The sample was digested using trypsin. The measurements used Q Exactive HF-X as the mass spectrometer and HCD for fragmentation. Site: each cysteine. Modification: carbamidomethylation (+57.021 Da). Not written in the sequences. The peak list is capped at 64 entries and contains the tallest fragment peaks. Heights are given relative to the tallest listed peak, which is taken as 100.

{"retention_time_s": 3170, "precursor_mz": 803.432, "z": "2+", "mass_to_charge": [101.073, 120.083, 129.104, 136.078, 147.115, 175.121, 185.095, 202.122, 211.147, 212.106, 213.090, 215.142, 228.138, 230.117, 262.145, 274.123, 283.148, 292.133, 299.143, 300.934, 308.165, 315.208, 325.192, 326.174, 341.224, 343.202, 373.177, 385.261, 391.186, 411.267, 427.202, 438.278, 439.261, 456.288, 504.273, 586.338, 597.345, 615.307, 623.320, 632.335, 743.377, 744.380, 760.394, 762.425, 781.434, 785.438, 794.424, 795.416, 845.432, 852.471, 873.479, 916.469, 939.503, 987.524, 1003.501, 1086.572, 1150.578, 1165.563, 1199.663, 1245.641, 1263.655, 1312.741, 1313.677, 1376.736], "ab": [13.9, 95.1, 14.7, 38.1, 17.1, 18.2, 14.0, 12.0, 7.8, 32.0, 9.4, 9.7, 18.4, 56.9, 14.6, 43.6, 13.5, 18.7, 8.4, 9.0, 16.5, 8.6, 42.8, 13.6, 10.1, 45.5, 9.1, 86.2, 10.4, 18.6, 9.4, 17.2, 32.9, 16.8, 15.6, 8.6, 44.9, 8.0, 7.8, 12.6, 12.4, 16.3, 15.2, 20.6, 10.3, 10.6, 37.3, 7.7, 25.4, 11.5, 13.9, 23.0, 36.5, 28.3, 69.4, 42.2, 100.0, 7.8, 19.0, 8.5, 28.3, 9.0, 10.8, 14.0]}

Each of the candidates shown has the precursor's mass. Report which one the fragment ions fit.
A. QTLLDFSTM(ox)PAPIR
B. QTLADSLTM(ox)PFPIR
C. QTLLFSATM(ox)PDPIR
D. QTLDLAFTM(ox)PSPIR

C: QTLLFSATM(ox)PDPIR.

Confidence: very high, 99%
Labelled peaks:
m/z 175.121: y1+
m/z 385.261: y3+
m/z 597.345: y5+
m/z 744.380: y6+
m/z 845.432: y7+
m/z 916.469: y8+
m/z 1003.501: y9+
m/z 1150.578: y10+
m/z 1263.655: y11+
m/z 632.335: y11++
m/z 1376.736: y12+
m/z 230.117: b2+
m/z 343.202: b3+
m/z 456.288: b4+
m/z 781.434: y7-CH4SO+
m/z 852.471: y8-CH4SO+
m/z 939.503: y9-CH4SO+
m/z 1086.572: y10-CH4SO+
m/z 1199.663: y11-CH4SO+
m/z 1245.641: y11-H2O+
m/z 623.320: y11-H2O++
m/z 1312.741: y12-CH4SO+
m/z 212.106: b2-H2O+
m/z 213.090: b2-NH3+
m/z 325.192: b3-H2O+
m/z 326.174: b3-NH3+
m/z 438.278: b4-H2O+
m/z 439.261: b4-NH3+
m/z 586.338: b5-NH3+
m/z 101.073: a1+
m/z 202.122: a2+
m/z 315.208: a3+
m/z 794.424: precursor-H2O++
m/z 211.147: internal-PI
m/z 215.142: internal-TL
m/z 120.083: immonium F